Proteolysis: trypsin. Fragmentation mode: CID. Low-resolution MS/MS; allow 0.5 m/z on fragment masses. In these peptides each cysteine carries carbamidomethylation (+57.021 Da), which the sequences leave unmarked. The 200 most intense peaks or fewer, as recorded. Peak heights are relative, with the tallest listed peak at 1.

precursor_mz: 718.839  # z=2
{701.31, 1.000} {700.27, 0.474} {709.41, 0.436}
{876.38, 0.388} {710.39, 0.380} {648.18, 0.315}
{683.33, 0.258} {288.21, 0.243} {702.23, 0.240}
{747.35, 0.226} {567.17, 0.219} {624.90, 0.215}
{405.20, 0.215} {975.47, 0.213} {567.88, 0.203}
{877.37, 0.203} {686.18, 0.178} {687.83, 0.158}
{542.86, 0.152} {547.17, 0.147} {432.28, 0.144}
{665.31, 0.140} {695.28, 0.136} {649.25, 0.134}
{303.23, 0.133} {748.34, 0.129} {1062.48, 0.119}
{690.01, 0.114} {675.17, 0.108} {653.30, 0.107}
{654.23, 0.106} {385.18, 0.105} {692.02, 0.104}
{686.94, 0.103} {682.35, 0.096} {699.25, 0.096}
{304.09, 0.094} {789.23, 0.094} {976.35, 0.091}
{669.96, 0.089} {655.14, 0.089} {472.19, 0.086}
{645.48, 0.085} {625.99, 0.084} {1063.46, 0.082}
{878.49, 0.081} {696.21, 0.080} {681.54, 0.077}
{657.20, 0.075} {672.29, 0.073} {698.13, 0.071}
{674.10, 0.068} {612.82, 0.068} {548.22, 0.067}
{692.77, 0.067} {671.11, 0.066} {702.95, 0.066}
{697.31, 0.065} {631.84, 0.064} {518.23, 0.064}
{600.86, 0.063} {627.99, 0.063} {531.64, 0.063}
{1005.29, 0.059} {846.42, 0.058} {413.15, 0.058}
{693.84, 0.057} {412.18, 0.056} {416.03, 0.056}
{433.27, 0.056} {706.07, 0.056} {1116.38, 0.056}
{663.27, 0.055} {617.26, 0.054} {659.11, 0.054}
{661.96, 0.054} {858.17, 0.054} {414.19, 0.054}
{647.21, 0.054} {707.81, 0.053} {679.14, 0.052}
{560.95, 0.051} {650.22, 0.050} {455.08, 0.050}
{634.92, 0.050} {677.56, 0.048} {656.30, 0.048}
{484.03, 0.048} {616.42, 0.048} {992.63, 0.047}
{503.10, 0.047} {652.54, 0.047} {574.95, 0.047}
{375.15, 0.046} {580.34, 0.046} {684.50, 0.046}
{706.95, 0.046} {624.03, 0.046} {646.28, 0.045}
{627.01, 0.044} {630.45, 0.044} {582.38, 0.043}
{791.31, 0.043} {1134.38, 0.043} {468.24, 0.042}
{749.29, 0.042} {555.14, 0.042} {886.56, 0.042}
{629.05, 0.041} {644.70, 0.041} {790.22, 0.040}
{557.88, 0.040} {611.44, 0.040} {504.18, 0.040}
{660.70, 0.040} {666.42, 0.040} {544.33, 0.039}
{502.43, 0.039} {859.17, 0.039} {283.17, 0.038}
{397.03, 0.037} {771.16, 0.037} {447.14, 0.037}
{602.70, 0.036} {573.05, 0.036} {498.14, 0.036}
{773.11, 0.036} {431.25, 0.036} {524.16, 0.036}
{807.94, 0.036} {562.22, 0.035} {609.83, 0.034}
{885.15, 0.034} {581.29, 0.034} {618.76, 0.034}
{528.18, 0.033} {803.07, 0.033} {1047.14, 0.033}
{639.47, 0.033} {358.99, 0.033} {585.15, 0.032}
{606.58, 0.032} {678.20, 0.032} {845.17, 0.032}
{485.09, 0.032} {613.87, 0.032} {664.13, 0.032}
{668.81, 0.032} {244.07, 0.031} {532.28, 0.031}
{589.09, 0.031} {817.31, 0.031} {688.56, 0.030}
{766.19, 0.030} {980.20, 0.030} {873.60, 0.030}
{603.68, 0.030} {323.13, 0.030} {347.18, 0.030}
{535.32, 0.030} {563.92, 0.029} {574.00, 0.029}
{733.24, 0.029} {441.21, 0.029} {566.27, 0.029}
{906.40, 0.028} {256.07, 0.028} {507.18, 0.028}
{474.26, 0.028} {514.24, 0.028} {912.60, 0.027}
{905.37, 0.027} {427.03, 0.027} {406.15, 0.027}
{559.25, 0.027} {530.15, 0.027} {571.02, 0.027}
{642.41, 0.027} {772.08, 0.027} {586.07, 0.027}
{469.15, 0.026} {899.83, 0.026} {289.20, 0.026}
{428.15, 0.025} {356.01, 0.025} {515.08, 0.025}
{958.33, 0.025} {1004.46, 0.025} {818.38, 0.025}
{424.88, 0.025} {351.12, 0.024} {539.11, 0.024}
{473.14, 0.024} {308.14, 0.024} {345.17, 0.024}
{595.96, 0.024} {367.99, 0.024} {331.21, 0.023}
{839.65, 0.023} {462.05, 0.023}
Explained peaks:
303.23,y2+
375.15,b4+
432.28,y3+
433.27,y3+ isotope
547.17,y4+
548.22,y4+ isotope
567.17,y10++
624.90,y11++
648.18,y5+
649.25,y5+ isotope
653.30,y12++
709.41,precursor-H2O++
747.35,y6+
748.34,y6+ isotope
789.23,b8+
790.22,b8+ isotope
876.38,y7+
877.37,y7+ isotope
975.47,y8+
976.35,y8+ isotope
1062.48,y9+
1063.46,y9+ isotope
1134.38,b11+
Possible sequences:
  MGDASVEVTDEKR - 0.99
Modifications: none; Elemental formula: C57H97N17O24S; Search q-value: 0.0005; Measured neutral mass: 1435.663 Da